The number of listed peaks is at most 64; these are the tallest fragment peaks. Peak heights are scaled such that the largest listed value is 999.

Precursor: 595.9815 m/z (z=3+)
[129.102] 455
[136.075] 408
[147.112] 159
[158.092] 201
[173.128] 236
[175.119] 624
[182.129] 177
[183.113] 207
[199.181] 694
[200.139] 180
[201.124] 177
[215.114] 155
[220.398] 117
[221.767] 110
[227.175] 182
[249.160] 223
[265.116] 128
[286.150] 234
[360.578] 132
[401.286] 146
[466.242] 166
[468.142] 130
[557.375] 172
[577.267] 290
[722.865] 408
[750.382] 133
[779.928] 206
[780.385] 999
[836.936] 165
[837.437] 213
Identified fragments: {"780.385": "y(14)^2", "199.181": "a(2)", "175.119": "y(1)", "722.865": "y(13)^2", "837.437": "y(15)^2 isotope", "158.092": "y(1)-NH3", "227.175": "b(2)", "557.375": "y(5)", "836.936": "y(15)^2", "401.286": "y(3)"}
Peptide candidates:
* LLDEGRAGENC[Propionamide]GVLLR (confidence 0.35)

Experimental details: enzyme=trypsin. The peptide ions were fragmented by HCD; the mass spectrometer was Q Exactive.